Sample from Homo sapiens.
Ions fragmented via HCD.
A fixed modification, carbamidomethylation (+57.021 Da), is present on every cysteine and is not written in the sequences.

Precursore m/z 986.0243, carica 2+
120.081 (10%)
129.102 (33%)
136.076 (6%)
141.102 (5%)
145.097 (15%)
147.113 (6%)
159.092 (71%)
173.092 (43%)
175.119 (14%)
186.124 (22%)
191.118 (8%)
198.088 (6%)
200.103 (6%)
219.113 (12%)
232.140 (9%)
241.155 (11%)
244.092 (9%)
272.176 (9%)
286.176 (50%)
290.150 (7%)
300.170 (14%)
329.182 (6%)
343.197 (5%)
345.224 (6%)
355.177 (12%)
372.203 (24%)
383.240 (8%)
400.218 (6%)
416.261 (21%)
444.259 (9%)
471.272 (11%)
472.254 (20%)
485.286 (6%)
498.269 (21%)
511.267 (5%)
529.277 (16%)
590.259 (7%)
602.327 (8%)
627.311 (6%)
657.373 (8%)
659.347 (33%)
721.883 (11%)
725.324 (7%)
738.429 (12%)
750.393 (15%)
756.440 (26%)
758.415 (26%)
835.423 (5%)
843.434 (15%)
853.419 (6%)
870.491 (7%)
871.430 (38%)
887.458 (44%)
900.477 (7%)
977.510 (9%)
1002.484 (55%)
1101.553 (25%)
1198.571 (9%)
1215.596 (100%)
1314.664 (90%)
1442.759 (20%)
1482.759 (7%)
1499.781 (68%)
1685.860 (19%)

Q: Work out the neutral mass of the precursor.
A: The m/z less the proton mass (1.00728), all multiplied by 2, is 1970.034 Da.

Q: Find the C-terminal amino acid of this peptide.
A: That is arginine (R).

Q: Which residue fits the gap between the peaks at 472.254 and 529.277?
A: With a residue mass of 57.021, glycine (G) matches the gap of 57.023.

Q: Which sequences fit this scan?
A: TALWGKVNVDEVGGEALGR - high, 99%

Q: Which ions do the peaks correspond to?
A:
* 145.097 = a2
* 159.092 = W immonium
* 173.092 = b2
* 175.119 = y1
* 186.124 = GK internal
* 232.140 = y2
* 244.092 = GGE internal
* 272.176 = LW-CO internal
* 286.176 = b3
* 300.170 = LW internal
* 345.224 = y3
* 372.203 = WGK internal
* 416.261 = y4
* 444.259 = a4
* 471.272 = WGKV internal
* 472.254 = b4
* 485.286 = LWGK internal
* 511.267 = b5-H2O
* 529.277 = b5
* 602.327 = y6
* 657.373 = b6
* 659.347 = y7
* 721.883 = y14^2
* 738.429 = b7-H2O
* 750.393 = y15^2
* 756.440 = b7
* 758.415 = y8
* 843.434 = y16^2
* 870.491 = b8
* 887.458 = y9
* 977.510 = precursor-NH3^2
* 1002.484 = y10
* 1101.553 = y11
* 1198.571 = y12-NH3
* 1215.596 = y12
* 1314.664 = y13
* 1442.759 = y14
* 1482.759 = y15-NH3
* 1499.781 = y15
* 1685.860 = y16